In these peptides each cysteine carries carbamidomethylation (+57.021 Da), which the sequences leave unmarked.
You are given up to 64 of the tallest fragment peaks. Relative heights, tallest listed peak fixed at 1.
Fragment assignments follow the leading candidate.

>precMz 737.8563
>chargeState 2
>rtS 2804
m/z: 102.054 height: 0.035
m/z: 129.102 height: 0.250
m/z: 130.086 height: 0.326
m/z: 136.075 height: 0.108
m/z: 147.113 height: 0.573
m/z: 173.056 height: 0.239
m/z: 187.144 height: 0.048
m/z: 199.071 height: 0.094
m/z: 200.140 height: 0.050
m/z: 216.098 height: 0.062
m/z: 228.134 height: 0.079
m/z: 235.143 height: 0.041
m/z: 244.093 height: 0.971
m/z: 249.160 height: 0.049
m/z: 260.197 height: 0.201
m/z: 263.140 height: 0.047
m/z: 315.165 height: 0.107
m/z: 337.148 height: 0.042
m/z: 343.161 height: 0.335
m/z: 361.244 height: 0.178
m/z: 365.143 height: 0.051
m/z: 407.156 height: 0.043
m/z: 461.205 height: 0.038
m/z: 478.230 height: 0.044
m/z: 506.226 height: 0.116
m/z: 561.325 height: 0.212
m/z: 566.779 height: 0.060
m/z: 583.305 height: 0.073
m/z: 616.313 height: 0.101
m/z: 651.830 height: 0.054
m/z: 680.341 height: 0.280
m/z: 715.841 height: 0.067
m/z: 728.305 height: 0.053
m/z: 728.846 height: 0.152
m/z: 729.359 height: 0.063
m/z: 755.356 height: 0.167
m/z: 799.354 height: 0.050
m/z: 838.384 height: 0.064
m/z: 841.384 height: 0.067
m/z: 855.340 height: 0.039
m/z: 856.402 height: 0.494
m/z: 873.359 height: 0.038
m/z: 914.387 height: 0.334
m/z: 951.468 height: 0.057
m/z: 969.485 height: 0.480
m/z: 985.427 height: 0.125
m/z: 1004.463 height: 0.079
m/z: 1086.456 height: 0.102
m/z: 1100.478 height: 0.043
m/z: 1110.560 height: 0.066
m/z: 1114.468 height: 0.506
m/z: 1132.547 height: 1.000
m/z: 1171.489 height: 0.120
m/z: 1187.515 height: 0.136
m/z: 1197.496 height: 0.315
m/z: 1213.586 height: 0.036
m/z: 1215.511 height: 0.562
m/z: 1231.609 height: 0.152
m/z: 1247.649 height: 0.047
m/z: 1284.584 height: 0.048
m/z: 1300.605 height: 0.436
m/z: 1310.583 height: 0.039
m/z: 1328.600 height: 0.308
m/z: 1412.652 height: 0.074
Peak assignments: immonium E = 102.054 | y1-H2O = 129.102 | y1-NH3 = 130.086 | immonium Y = 136.075 | y1 = 147.113 | b2 = 173.056 | a3 = 216.098 | internal GAV = 228.134 | internal VY-CO = 235.143 | b3 = 244.093 | y2 = 260.197 | internal VY = 263.140 | a4 = 315.165 | b4 = 343.161 | y3 = 361.244 | a5 = 478.230 | b5 = 506.226 | y5 = 561.325 | y10++ = 566.779 | y11++ = 616.313 | y12++ = 651.830 | y13++ = 680.341 | precursor-H2O++ = 728.846 | y7 = 755.356 | y8-H2O = 838.384 | y8 = 856.402 | b9 = 914.387 | y9-H2O = 951.468 | y9 = 969.485 | b10 = 985.427 | b11 = 1114.468 | y10 = 1132.547 | a12 = 1187.515 | b12-H2O = 1197.496 | b12 = 1215.511 | y11 = 1231.609 | a13 = 1300.605 | b13-H2O = 1310.583 | b13 = 1328.600
Leading candidate: DGAVYITGDAETIK with a sodium ion in place of a proton (+21.982 Da) (unlocalised) (highly likely, 90%)
Protein: Rieske domain-containing protein (SMACR_09295, A0A8S9A1D5)
Species: Sordaria macrospora
Measured neutral mass: 1473.698 Da

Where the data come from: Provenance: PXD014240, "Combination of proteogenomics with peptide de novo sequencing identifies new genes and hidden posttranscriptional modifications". Taxon: Sordaria macrospora. Recorded for this sample: strain: R19027 (wild type); genotype: wild type; genome: PRJNA391581; material: mycelium; time: 7 days; medium: BMM liquid medium; method: trypsin digestion, pH 8. enzyme=trypsin.